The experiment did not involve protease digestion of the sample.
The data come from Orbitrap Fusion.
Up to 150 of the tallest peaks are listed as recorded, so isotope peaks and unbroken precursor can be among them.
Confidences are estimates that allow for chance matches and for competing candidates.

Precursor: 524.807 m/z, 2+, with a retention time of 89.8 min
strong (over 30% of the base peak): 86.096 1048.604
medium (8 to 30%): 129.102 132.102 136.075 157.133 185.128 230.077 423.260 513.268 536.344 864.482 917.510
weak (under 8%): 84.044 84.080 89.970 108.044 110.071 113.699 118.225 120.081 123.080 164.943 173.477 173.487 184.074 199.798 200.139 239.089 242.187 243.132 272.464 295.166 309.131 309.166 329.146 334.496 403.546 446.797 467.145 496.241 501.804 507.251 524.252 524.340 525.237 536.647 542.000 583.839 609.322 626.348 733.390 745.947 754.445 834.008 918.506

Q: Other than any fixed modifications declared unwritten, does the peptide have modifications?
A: Modifications to report: none.

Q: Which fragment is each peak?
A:
| m/z | ion |
|---|---|
| 1048.604 | parent |
| 86.096 | L/I immonium |
| 157.133 | a(2) |
| 917.510 | b(8) |
| 864.482 | y(7) |
| 136.075 | Y immonium |
| 132.102 | y(1) |
| 536.344 | y(4) |
| 185.128 | b(2) |
| 230.077 | int. DN |
| 423.260 | y(3) |
| 513.268 | b(5) |
| 295.166 | y(2) |
| 329.146 | int. DNV |
| 754.445 | b(7) |
| 626.348 | b(6) |
| 84.080 | K-NH3 immonium |
| 242.187 | int. LK |
| 496.241 | b(5)-NH3 |
| 609.322 | b(6)-NH3 |
| 918.506 | b(8) 13C |

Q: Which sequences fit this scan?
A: ALDNVLKYL
Posterior probability: 98%

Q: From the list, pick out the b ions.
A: b2, b5, b6, b7 and b8.

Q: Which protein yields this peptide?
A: Single-strand DNA endonuclease ASTE1 (ASTE1, Q2TB18), residues 272 to 280.

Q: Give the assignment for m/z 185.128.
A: Identity of m/z 185.128: b(2) - the first 2 residues (AL), charge 1+.